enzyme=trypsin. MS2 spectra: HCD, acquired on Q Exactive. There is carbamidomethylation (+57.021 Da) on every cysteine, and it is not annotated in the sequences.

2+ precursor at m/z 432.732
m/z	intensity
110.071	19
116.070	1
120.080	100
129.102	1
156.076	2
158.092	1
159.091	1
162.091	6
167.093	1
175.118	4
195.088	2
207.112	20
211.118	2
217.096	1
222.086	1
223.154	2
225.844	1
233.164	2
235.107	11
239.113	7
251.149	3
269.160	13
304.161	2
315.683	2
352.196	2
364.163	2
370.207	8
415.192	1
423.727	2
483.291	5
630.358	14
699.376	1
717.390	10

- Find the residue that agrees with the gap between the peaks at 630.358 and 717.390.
  The difference is 87.032, which corresponds to serine (S), residue mass 87.032.

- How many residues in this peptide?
  Residue count: 7.

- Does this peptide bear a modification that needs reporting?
  No.

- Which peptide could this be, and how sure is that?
  FSFITHL
Estimated confidence: secure

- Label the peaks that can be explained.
  120.08 immonium F | 207.11 a2 | 110.07 immonium H | 630.36 y5 | 269.16 y2 | 235.11 b2 | 717.39 y6 | 370.21 y3 | 239.11 internal TH | 483.29 y4 | 251.15 y2-H2O | 352.20 y3-H2O | 364.16 b3-H2O | 423.73 p-H2O++ | 211.12 internal TH-CO | 315.68 y5++ | 217.10 b2-H2O | 699.38 y6-H2O

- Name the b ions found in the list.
  b2.

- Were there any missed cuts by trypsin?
  Zero missed sites.

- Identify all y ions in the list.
  y2, y3, y4, y5 and y6.

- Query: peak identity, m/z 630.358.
  That's y5 at m/z 630.358, in other words the last 5 residues (FITHL), charge 1+.